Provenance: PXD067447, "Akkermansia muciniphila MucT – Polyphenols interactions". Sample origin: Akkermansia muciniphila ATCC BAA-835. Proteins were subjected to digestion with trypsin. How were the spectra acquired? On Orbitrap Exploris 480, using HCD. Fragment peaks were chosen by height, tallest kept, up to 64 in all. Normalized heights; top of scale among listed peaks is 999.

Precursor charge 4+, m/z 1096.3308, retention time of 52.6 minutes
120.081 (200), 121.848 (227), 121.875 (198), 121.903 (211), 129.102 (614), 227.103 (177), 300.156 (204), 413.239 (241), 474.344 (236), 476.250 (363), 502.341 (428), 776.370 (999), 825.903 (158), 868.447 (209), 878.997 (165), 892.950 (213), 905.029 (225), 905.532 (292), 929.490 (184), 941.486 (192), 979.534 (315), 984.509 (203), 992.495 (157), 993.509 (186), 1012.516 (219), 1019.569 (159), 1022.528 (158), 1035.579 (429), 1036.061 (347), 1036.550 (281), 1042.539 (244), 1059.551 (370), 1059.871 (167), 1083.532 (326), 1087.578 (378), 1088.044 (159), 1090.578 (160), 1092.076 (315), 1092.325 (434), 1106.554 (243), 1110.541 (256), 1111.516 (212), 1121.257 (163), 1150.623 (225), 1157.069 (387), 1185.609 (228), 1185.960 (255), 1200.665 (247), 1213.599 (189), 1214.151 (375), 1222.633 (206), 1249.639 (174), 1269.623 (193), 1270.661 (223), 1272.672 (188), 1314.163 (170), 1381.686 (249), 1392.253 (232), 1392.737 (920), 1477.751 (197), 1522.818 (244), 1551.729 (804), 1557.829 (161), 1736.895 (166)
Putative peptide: IKYYLFGHGKPGAPVKEALTEVQASLDSLWAAVEKDAHSR (prob. 0.90)
Modified residues: none
Elemental formula: C200H309N53O58
Explained intensity: 24%
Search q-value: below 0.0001
Protein's organism: Akkermansia muciniphila
Stretches of unproven order: I1-F6, G7-K16, E17-A18, Q23-A24, S25-L29, W30-A31, V33-R40
Annotated peaks:
120.081 200 imm F
121.848 227 unassigned
121.875 198 unassigned
121.903 211 unassigned
129.102 614 unassigned
227.103 177 unassigned
300.156 204 int. AVE
413.239 241 unassigned
474.344 236 unassigned
476.250 363 unassigned
502.341 428 unassigned
776.370 999 unassigned
825.903 158 unassigned
868.447 209 b7-NH3
878.997 165 b16^2
892.950 213 y16^2
905.029 225 unassigned
905.532 292 unassigned
929.490 184 unassigned
941.486 192 y8
979.534 315 unassigned
984.509 203 unassigned
992.495 157 y18^2
993.509 186 unassigned
1012.516 219 y9
1019.569 159 unassigned
1022.528 158 unassigned
1035.579 429 b19^2
1036.061 347 unassigned
1036.550 281 unassigned
1042.539 244 unassigned
1059.551 370 unassigned
1059.871 167 unassigned
1083.532 326 unassigned
1087.578 378 unassigned
1088.044 159 unassigned
1090.578 160 unassigned
1092.076 315 p-NH3^4
1092.325 434 p-NH3^4 isotope
1106.554 243 y20^2
1110.541 256 unassigned
1111.516 212 unassigned
1121.257 163 unassigned
1150.623 225 b21^2
1157.069 387 y21^2
1185.609 228 y34^3
1185.960 255 unassigned
1200.665 247 unassigned
1213.599 189 y22^2
1214.151 375 unassigned
1222.633 206 unassigned
1249.639 174 unassigned
1269.623 193 y11
1270.661 223 unassigned
1272.672 188 unassigned
1314.163 170 unassigned
1381.686 249 unassigned
1392.253 232 unassigned
1392.737 920 unassigned
1477.751 197 unassigned
1522.818 244 unassigned
1551.729 804 unassigned
1557.829 161 unassigned
1736.895 166 unassigned